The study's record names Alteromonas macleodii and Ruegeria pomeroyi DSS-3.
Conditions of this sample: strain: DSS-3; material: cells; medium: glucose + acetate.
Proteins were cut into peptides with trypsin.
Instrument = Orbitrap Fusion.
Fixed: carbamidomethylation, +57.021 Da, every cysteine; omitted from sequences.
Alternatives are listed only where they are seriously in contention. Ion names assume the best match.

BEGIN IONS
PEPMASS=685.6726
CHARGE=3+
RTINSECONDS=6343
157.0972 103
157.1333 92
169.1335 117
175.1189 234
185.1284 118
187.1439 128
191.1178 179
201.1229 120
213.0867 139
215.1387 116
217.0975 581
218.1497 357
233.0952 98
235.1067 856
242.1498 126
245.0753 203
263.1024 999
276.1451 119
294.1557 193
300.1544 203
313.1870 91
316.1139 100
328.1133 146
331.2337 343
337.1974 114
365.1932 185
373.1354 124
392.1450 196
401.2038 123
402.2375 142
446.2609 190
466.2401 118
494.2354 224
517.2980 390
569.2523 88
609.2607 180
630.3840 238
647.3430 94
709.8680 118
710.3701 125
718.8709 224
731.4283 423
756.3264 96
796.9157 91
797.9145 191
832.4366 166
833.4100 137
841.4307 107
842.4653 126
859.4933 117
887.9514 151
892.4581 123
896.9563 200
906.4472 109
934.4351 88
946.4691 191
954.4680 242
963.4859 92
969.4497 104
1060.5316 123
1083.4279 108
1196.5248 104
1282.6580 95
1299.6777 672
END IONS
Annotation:
| m/z | ion |
|---|---|
| 218.1497 | y2 +AK |
| 331.2337 | y3 +L |
| 446.2609 | y4 +D |
| 517.2980 | y5 +A |
| 630.3840 | y6 +L |
| 731.4283 | y7 +T |
| 859.4933 | y8 +Q |
| 1299.6777 | y12 |
| 718.8709 | y13 2+ +H |
| 796.9157 | y15 2+ +GV |
| 832.4366 | y16 2+ +A |
| 896.9563 | y17 2+ +E |
| 954.4680 | y18 2+ +D |
| 263.1024 | b2 +FD |
| 392.1450 | b3 +E |
| 756.3264 | b7 |
| 1083.4279 | b10 +PDD |
| 1196.5248 | b11 +L |
| 201.1229 | y2-NH3 |
| 842.4653 | y8-NH3 |
| 1282.6580 | y12-NH3 |
| 709.8680 | y13-H2O 2+ |
| 887.9514 | y17-H2O 2+ |
| 235.1067 | a2 |
| 157.0972 | internal GV |
| 157.1333 | internal LA-CO |
| 185.1284 | internal LA |
| 187.1439 | internal TL-CO |
| 213.0867 | internal PD |
| 215.1387 | internal TL |
| 242.1498 | internal LQ |
| 245.0753 | internal DE |
| 294.1557 | internal GVH |
| 300.1544 | internal LAD |
| 316.1139 | internal DEA |
| 328.1133 | internal PDD |
| 365.1932 | internal AGVH |
| 373.1354 | internal DEAG |
| 401.2038 | internal TLAD |
| 569.2523 | internal PDDLQ |
| 710.3701 | y13-H2O 2+ isotope |
Potential peptides: {"FDEAGVHPDDLQTLADLAK": "near certain, 99%"}
Modifications: none
Formula: C90H139N23O32
Calculated mass: 2053.9956 Da
Error: +0.2 ppm
Share of listed intensity explained: 72%
From protein: Phenylacetate-coenzyme A ligase (paaF, Q5LVG0)
Location: 48-66
Species: Ruegeria pomeroyi
Precursor neutral mass: 2053.996 Da
Order taken from the database: G5-V6, P8-D10, A18-K19